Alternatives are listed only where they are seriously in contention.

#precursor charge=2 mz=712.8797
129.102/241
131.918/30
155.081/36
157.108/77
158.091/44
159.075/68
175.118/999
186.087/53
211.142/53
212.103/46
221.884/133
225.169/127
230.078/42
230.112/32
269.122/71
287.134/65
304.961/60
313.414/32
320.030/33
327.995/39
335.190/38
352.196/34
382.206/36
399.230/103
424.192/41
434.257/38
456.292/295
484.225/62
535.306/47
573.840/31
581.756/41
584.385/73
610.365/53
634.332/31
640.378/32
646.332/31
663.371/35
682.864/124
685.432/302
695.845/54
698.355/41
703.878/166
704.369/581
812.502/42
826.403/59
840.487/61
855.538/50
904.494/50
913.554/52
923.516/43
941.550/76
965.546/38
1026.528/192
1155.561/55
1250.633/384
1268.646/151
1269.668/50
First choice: RLESLGALTHGDR
ID confidence: 0.99
Other possibilities: none in contention
Modifications: none
Elemental formula: C59H101N21O20
Theoretical neutral mass: 1423.7532 Da
Mass error: -5.8 ppm
Share of listed intensity explained: 54%
Bonds covered: 8 of 12
Source protein: Protein strawberry notch homolog 2 (Sbno2, Q7TNB8)
Protein's organism: Mus musculus
Stretches of unproven order: S4-L5, G6-A7, H10-D12
Labelled peaks: [(157.11, "y1-H2O"), (158.09, "y1-NH3"), (175.12, "y1"), (352.20, "int. LTH"), (382.21, "b3-NH3"), (399.23, "b3"), (484.23, "y4"), (698.36, "y6"), (703.88, "parent-H2O++"), (704.37, "parent-NH3++"), (826.40, "y8"), (840.49, "b8"), (923.52, "b9-H2O"), (941.55, "b9"), (1026.53, "y10"), (1155.56, "y11"), (1250.63, "b12"), (1268.65, "y12")]
Looks chimeric with: TGQEYKPGNPSAAAVQTVSTK, charge 3, m/z 712.03; its peaks: b2 159.08, b3 287.13, y3 335.19, y4 434.26, y5 535.31

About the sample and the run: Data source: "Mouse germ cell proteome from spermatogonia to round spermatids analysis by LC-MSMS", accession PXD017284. Sample: Mus musculus. Recorded for this sample: material: male germ cells; fraction: fraction 3. Digest: trypsin. Spectra were acquired by HCD fragmentation; the instrument was Q Exactive HF.